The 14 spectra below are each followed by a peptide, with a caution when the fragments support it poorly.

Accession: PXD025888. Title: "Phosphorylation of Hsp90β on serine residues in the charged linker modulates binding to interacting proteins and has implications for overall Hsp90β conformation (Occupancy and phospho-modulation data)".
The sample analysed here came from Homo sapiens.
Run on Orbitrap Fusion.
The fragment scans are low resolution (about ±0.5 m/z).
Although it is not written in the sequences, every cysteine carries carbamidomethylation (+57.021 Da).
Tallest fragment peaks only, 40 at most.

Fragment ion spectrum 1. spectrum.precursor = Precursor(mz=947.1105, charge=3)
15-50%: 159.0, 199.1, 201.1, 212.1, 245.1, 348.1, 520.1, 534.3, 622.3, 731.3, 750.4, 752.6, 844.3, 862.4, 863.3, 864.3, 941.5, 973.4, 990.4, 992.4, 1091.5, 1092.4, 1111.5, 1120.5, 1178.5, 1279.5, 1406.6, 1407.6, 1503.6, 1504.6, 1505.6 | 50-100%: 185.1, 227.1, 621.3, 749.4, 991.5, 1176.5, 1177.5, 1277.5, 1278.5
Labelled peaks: -
Candidate: no peptide assigned

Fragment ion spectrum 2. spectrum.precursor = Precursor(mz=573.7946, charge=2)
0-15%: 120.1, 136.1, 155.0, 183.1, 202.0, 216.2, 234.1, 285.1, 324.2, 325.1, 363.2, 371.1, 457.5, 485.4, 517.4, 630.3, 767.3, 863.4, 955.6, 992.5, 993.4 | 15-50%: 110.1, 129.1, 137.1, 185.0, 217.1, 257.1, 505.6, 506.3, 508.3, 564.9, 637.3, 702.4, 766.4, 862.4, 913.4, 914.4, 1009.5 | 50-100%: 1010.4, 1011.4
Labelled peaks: 110.1 = immonium H; 120.1 = immonium F; 185.0 = y1; 216.2 = b2-H2O; 217.1 = b2-NH3; 234.1 = b2; 363.2 = b3-H2O; 371.1 = y2; 457.5 = y6^2+; 505.6 = y7^2+; 508.3 = y3; 564.9 = parent-H2O^2+; 637.3 = y4; 766.4 = y5; 767.3 = y5 isotope; 913.4 = y6; 914.4 = y6 isotope; 992.5 = y7-H2O; 1010.4 = y7; 1011.4 = y7 isotope
Candidate: K[Label:13C(6)15N(2)]PFEEHWR[Label:13C(6)15N(4)]
P(correct): 99%
Cleavages seen: 7 of 7

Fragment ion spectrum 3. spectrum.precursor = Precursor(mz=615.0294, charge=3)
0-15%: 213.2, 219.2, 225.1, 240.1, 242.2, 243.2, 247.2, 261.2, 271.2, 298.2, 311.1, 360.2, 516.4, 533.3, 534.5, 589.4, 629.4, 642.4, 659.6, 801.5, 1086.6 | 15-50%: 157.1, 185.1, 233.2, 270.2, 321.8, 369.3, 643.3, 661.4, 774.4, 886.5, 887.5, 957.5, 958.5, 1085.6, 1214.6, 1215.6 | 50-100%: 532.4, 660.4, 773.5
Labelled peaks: 157.1 = b2; 185.1 = y1; 242.2 = a3; 270.2 = b3; 298.2 = y2; 369.3 = y3 or b4; 516.4 = b5; 532.4 = y4; 533.3 = y4 isotope; 629.4 = b6; 642.4 = y5-H2O; 643.3 = y5-NH3; 660.4 = y5; 661.4 = y5 isotope; 773.5 = y6; 774.4 = y6 isotope; 886.5 = y7 or b8; 957.5 = y8 or b9; 1085.6 = y9; 1086.6 = y9 isotope; 1214.6 = y10; 1215.6 = y10 isotope
Candidate: GVLVFLEQALIQYALR[Label:13C(6)15N(4)]
P(correct): 99%
Cleavages seen: 10 of 15

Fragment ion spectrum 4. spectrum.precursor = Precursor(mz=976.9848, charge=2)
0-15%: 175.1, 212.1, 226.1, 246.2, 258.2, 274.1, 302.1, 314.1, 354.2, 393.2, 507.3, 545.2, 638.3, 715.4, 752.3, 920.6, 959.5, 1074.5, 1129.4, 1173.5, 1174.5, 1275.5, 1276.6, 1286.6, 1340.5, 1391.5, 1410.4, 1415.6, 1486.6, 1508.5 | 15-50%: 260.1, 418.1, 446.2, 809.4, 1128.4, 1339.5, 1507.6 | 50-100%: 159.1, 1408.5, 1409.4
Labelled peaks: -
Candidate: none found

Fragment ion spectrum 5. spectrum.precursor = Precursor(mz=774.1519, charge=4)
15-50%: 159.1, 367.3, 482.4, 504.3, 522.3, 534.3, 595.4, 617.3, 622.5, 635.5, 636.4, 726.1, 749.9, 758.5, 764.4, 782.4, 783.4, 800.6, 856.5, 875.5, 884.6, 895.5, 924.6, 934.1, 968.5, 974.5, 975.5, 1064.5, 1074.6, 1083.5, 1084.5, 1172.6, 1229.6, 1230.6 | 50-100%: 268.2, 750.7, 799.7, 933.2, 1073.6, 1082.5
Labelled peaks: 159.1 = immonium W; 268.2 = y2; 367.3 = y3; 482.4 = y4; 504.3 = b5-H2O; 522.3 = b5; 595.4 = y5; 622.5 = y16^3+; 635.5 = b6; 726.1 = y12^2+; 758.5 = y6; 764.4 = b7-H2O; 782.4 = b7; 783.4 = b7 isotope; 799.7 = y13^2+; 875.5 = y15-H2O^2+; 884.6 = y15^2+; 895.5 = y7; 933.2 = y16^2+; 968.5 = b8; 1064.5 = b9-H2O; 1082.5 = b9; 1083.5 = b9 isotope; 1229.6 = b10
Candidate: EAALHIFWNFPGIFGNQQQHYLDVIK[Label:13C(6)15N(2)]
P(correct): 99%
Cleavages seen: 15 of 25

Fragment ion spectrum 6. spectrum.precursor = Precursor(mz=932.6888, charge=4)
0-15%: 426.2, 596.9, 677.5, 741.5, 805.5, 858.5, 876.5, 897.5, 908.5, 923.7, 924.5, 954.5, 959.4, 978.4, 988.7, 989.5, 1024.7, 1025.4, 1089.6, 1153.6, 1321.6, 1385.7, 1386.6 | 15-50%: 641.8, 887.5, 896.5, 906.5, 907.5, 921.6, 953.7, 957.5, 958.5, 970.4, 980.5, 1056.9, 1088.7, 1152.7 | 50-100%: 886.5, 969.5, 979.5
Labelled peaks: -
Candidate: unknown

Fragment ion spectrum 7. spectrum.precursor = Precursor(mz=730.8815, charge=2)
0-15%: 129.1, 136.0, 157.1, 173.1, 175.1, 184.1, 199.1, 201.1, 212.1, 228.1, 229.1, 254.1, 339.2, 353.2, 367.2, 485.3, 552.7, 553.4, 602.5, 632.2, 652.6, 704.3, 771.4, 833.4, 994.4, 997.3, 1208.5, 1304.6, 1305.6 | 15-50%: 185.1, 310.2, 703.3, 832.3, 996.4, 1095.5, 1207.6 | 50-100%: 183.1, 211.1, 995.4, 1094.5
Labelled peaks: 129.1 = a2; 136.0 = immonium Y; 157.1 = b2; 185.1 = y1; 254.1 = b3; 339.2 = a4; 353.2 = y2-H2O; 367.2 = b4; 485.3 = y3; 632.2 = y4; 703.3 = y5; 704.3 = y5 isotope; 832.3 = y6; 833.4 = y6 isotope; 995.4 = y7; 996.4 = y7 isotope; 1094.5 = y8; 1095.5 = y8 isotope; 1207.6 = y9; 1208.5 = y9 isotope; 1304.6 = y10; 1305.6 = y10 isotope
Candidate: GVPLVYEAFNWR[Label:13C(6)15N(4)]
P(correct): 99%
Cleavages seen: 9 of 11

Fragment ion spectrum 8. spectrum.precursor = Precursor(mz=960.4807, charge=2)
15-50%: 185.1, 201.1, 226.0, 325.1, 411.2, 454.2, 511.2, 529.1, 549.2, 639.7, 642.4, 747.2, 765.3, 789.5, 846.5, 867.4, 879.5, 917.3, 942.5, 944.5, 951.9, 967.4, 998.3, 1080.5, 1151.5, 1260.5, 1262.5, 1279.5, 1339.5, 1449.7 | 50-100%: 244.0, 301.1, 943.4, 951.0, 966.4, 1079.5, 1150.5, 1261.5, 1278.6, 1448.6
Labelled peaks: 201.1 = a2; 325.1 = b3-H2O; 454.2 = b4-H2O; 511.2 = b5-H2O; 529.1 = b5; 549.2 = y4; 639.7 = y11^2+; 642.4 = b6; 747.2 = y6-H2O; 765.3 = y6; 789.5 = y14^2+; 846.5 = y15^2+; 879.5 = y7; 966.4 = y8; 967.4 = y8 isotope; 1079.5 = y9; 1080.5 = y9 isotope; 1150.5 = y10; 1151.5 = y10 isotope; 1278.6 = y11; 1279.5 = y11 isotope; 1448.6 = y13; 1449.7 = y13 isotope
Candidate: EVNEGIQALSNSEEEK[Label:13C(6)15N(2)]K[Label:13C(6)15N(2)]
P(correct): 99%
Cleavages seen: 11 of 16

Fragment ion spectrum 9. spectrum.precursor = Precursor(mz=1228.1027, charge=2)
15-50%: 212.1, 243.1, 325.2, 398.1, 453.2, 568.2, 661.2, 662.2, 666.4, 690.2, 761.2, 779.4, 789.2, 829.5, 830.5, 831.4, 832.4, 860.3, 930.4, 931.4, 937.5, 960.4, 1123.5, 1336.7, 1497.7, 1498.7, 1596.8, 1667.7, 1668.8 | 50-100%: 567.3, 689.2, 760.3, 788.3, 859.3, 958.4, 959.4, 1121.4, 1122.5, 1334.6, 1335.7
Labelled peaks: 212.1 = y2; 325.2 = y3; 453.2 = y4; 567.3 = y5; 568.2 = y5 isotope; 661.2 = a6; 666.4 = y6; 689.2 = b6; 690.2 = b6 isotope; 760.3 = a7 or b14^2+; 779.4 = y7; 788.3 = b7; 789.2 = b7 isotope; 832.4 = y8-H2O; 859.3 = b8; 860.3 = b8 isotope; 930.4 = a9; 937.5 = y9; 958.4 = b9; 959.4 = b9 isotope; 1121.4 = b10; 1122.5 = b10 isotope; 1334.6 = y13; 1335.7 = y13 isotope; 1497.7 = y14; 1498.7 = y14 isotope; 1596.8 = y15; 1667.7 = y16; 1668.8 = y16 isotope
Candidate: YESGDHVAVYPANDSALVNQLGK[Label:13C(6)15N(2)]
P(correct): 99%
Cleavages seen: 12 of 22

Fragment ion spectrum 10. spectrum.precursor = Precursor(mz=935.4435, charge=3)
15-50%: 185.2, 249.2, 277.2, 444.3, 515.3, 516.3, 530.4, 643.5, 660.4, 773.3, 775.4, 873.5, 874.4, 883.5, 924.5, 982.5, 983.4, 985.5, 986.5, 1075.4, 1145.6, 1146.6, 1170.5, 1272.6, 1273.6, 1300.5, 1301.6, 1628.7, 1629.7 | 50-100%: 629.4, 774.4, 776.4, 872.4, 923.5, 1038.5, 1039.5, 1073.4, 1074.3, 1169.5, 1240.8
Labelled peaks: 185.2 = y1; 249.2 = a2; 277.2 = b2; 444.3 = y3; 515.3 = y4; 629.4 = y5; 660.4 = b6; 776.4 = y6; 923.5 = y7; 924.5 = y7 isotope; 1038.5 = y8; 1039.5 = y8 isotope; 1073.4 = y18^2+; 1145.6 = b20^2+; 1169.5 = y9; 1170.5 = y9 isotope; 1300.5 = y10; 1301.6 = y10 isotope
Candidate: LYVGNIPFGITEEAMMDFFNAQMR[Label:13C(6)15N(4)]
P(correct): 99%
Cleavages seen: 11 of 23

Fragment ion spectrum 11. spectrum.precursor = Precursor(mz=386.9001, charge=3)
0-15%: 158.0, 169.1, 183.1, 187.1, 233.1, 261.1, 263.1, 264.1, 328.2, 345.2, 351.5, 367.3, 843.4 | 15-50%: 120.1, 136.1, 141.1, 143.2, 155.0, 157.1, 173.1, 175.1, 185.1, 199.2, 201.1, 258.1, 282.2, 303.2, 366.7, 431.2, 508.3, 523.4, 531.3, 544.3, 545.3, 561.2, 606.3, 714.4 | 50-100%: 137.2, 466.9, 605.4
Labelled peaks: 185.1 = y1; 199.2 = a2; 264.1 = y2-H2O; 282.2 = y2; 366.7 = y6^2+; 431.2 = y7^2+ or y3-NH3; 466.9 = y8^2+; 523.4 = y9^2+; 544.3 = y4-H2O
Candidate: LLAEGINR[Label:13C(6)15N(4)]PR[Label:13C(6)15N(4)]
P(correct): 99%
Cleavages seen: 5 of 9

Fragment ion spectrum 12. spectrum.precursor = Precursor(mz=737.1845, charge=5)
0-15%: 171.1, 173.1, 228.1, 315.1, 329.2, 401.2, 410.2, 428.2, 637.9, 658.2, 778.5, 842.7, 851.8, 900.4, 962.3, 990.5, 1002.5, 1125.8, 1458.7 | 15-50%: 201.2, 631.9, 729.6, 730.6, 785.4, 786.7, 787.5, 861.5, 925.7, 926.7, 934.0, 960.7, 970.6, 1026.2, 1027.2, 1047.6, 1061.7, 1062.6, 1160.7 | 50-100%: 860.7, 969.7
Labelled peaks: 171.1 = b2; 228.1 = b3; 329.2 = b4; 410.2 = b5-H2O; 428.2 = b5; 631.9 = b12^2+; 785.4 = y6; 860.7 = y14^2+; 900.4 = y7; 960.7 = y16-H2O^2+; 969.7 = y16^2+; 1002.5 = b10-H2O; 1026.2 = y17^2+; 1047.6 = y8; 1061.7 = y18^2+; 1125.8 = y19^2+; 1160.7 = y9; 1458.7 = y12
Candidate: GIGTVTFEQSIEAVQAISMFNGQLLFDR[Label:13C(6)15N(4)]PMHVK[Label:13C(6)15N(2)]
P(correct): 99%
Cleavages seen: 15 of 32

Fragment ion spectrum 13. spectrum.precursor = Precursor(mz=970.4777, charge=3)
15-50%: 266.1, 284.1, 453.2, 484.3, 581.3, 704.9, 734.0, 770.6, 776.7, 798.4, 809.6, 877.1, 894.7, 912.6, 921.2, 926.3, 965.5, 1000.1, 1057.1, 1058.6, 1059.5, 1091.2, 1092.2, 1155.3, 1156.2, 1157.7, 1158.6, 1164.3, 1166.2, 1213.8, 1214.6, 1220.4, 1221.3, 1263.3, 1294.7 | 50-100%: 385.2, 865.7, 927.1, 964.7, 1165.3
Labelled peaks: -
Candidate: no confident match

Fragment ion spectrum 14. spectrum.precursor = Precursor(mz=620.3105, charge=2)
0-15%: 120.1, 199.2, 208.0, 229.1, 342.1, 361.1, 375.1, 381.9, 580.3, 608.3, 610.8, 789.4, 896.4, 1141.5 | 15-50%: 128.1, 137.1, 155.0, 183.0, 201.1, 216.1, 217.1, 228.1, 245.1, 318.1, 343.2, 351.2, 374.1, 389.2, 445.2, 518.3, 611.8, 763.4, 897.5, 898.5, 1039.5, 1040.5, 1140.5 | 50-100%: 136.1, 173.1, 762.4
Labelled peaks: 120.1 = immonium F; 136.1 = immonium Y; 155.0 = y1; 173.1 = a2; 183.0 = b2-H2O; 201.1 = b2; 318.1 = y2; 381.9 = y6^2+; 389.2 = y3; 518.3 = y4; 762.4 = y6; 763.4 = y6 isotope; 1039.5 = y9; 1040.5 = y9 isotope; 1140.5 = y10; 1141.5 = y10 isotope
Candidate: VTGGYPFEAYK[Label:13C(6)15N(2)]
P(correct): 99%
Cleavages seen: 7 of 10